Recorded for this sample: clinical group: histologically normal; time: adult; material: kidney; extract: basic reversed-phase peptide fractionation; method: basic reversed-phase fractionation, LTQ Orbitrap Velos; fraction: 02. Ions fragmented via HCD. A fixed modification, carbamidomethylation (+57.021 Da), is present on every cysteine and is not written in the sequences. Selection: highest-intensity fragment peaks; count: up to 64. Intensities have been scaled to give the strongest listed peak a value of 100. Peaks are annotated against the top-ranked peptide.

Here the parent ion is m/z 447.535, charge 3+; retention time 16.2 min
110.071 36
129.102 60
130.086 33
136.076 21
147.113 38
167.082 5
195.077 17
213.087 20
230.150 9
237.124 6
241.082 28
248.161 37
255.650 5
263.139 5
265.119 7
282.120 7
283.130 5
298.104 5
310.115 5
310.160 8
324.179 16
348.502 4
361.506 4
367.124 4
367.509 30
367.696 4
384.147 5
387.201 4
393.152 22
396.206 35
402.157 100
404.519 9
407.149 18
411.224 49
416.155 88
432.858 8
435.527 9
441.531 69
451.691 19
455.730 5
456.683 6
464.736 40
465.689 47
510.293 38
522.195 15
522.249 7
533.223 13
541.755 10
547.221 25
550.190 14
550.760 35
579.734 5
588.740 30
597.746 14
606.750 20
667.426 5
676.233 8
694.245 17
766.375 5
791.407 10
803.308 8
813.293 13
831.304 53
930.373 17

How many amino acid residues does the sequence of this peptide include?
Peptide length = 12 residues.

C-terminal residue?
K, lysine.

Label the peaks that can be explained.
{"147.11": "y1 +K", "248.16": "y2 +T", "411.22": "y3 +Y", "510.29": "y4 +V", "255.65": "y4^2", "324.18": "y5^2 +H", "367.70": "y6^2 +S", "791.41": "y7 +G", "396.21": "y7^2", "464.74": "y8^2 +H", "522.25": "y9^2 +D", "348.50": "y9^3", "550.76": "y10^2 +G", "367.51": "y10^3", "241.08": "b2 +(pyro)-QE", "298.10": "b3 +G", "550.19": "b5 +DH", "694.25": "b7 +GS", "831.30": "b8 +H", "416.16": "b8^2", "930.37": "b9 +V", "465.69": "b9^2", "547.22": "b10^2 +Y", "597.75": "b11^2 +T", "129.10": "y1-18", "130.09": "y1-17", "230.15": "y2-18", "387.20": "y7-18^2", "455.73": "y8-18^2", "541.76": "y10-18^2", "676.23": "b7-18", "813.29": "b8-18", "407.15": "b8-18^2", "456.68": "b9-18^2", "588.74": "b11-18^2", "213.09": "a2", "522.20": "a5", "803.31": "a8", "441.53": "parent-18^3", "237.12": "internal-YT-28", "263.14": "internal-VY", "265.12": "internal-YT", "282.12": "internal-HGS", "310.12": "internal-GDH", "110.07": "immonium H", "136.08": "immonium Y"}

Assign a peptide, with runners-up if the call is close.
(pyro)-QEGDHGSHVYTK
Chance of being right: 0.99
Not ruled out: none